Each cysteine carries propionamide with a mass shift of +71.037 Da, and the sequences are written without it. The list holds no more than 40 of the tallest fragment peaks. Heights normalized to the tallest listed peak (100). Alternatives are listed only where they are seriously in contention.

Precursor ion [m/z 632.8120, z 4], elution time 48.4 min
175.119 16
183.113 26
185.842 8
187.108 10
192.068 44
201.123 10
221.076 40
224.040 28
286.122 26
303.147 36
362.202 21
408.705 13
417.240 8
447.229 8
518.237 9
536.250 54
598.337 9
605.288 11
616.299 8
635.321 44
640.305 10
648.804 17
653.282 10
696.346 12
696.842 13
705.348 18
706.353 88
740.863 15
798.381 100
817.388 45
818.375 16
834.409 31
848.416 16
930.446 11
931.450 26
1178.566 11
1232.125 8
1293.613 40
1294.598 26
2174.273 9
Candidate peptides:
- CKPVN(-nh3)TFVHESLADVQAVCSQK, 30%
Observed mass: 2527.219 Da
Explained peaks: internal SL-H2O = 183.113; internal SL = 201.123; b2-NH3+ = 286.122; b2+ = 303.147; y3+ = 362.202; y7-H2O++ = 408.705; y4-H2O+ = 518.237; y4+ = 536.250; b10++ = 605.288; y5+ = 635.321; b11++ = 648.804; b12-H2O++ = 696.346; b12-H2O++ M+1 = 696.842; b12++ = 705.348; y6+ = 706.353; b13++ = 740.863; b14++ = 798.381; y7-NH3+ = 817.388; y7+ = 834.409

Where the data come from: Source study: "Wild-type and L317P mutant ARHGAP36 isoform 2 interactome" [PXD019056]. The sample derives from Mus musculus. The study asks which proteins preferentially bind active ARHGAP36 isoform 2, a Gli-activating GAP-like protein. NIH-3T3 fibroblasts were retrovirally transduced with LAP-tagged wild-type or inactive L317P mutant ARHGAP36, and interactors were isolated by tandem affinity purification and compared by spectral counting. The protease here was trypsin.